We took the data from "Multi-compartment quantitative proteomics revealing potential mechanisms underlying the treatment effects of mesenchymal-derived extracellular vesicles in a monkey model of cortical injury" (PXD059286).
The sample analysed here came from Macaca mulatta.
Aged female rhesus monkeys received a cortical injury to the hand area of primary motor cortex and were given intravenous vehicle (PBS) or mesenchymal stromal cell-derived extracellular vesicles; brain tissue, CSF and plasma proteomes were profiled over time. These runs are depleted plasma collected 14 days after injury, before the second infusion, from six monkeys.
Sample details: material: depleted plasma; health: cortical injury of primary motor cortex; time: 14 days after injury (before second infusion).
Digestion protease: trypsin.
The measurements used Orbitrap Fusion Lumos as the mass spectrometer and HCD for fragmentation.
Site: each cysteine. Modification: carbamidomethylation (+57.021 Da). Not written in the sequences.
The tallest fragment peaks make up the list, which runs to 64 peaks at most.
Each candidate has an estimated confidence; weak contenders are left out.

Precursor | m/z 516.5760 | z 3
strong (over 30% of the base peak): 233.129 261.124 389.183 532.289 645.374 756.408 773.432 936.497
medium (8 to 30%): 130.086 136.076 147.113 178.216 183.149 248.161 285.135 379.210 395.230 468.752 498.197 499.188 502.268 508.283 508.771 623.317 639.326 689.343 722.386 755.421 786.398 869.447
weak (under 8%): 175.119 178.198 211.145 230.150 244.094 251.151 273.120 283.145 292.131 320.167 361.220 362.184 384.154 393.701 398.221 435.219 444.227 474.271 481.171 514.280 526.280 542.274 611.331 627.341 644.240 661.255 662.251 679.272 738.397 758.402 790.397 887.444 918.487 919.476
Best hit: GGEGTNYFVDFSVR
Certainty: firm
Molecular formula: C69H98N18O23 | Calculated monoisotopic mass: 1546.7052 Da | Error: +0.6 ppm | Explained intensity: 15% | Bonds covered: 7 of 13 | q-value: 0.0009 | Source protein: Histidine-rich glycoprotein (EGK_11809, G7MJ28) | Position in protein: 188-201 | Organism: Macaca mulatta | Measured neutral mass: 1546.706 Da | Order taken from the database: G1-E3, G4-Y7, S12-V13
Fragment ions:
623.317 y5
508.283 y4
722.386 y6
136.076 imm(Y)
869.447 y7
498.197 b6-H2O
679.272 b7
361.220 y3
175.119 y1
662.251 b7-NH3
384.154 b5-H2O
244.094 b3
661.255 b7-H2O